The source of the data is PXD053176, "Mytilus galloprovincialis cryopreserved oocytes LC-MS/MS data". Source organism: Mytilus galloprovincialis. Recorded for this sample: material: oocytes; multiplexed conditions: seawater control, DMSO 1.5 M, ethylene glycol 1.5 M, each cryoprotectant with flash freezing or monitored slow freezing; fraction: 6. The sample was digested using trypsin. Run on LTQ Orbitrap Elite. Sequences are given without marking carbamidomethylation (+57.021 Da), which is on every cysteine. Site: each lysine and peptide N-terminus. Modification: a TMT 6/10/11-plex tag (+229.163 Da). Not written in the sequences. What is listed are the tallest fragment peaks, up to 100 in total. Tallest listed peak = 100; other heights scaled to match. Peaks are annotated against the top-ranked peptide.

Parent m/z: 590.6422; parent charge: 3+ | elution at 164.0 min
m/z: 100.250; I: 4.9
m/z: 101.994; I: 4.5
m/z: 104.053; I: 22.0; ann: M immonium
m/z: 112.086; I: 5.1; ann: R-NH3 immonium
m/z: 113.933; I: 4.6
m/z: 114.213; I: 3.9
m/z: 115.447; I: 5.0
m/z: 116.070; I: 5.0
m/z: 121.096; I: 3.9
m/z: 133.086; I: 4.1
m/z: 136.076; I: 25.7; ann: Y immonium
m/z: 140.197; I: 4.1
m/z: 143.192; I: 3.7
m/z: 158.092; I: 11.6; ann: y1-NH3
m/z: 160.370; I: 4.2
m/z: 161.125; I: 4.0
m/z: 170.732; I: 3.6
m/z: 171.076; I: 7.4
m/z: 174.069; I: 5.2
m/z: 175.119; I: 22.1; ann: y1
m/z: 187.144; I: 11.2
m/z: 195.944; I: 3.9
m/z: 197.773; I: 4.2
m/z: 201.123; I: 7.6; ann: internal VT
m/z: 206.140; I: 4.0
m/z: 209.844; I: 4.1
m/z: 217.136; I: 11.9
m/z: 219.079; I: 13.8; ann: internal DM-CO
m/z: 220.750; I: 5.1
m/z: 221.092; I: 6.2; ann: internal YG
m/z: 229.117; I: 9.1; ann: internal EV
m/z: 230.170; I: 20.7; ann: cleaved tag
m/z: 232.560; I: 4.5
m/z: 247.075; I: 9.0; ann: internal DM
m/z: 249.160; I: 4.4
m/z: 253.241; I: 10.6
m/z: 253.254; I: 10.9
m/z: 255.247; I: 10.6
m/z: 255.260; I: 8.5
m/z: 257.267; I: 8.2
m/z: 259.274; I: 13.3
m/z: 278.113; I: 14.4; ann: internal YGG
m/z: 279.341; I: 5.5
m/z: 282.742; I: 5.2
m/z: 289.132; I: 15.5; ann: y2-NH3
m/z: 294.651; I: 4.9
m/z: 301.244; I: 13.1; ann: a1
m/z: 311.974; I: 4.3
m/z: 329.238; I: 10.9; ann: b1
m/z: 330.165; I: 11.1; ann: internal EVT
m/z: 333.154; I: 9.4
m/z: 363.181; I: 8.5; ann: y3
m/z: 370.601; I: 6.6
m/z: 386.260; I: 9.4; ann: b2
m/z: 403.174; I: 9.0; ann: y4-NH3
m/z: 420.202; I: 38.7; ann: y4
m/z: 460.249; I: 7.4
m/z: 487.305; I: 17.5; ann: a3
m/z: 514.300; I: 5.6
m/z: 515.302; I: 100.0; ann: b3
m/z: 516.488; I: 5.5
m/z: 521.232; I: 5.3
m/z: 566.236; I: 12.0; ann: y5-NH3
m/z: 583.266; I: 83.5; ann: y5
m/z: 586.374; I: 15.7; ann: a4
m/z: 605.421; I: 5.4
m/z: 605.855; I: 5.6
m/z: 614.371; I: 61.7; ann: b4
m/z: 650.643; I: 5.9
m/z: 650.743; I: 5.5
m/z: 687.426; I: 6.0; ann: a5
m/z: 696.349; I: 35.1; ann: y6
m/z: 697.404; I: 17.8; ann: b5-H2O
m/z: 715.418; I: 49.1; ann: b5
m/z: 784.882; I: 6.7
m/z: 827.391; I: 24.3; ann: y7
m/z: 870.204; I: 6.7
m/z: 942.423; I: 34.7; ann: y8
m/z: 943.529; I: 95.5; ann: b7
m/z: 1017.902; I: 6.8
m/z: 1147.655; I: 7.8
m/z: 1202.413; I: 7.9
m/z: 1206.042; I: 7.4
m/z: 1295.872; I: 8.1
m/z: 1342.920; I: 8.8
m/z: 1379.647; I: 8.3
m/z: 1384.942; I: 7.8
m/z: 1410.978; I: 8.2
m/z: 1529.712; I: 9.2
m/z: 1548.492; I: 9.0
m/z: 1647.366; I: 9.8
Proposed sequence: VGEVTLDMIYGGMR
Estimated probability: 99%
Not ruled out: nothing close
Chemical formula: C74[13C]4H129N18[15N]O23S2; Monoisotopic mass: 1768.9055 Da; Error: -0.4 ppm; Explained intensity: 69%; Bonds covered: 12 of 13; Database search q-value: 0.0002; Protein match: Citrate synthase (MGAL_10B048303, A0A8B6C153); Observed mass: 1768.905 Da; Residues whose order the peaks leave open: G12-M13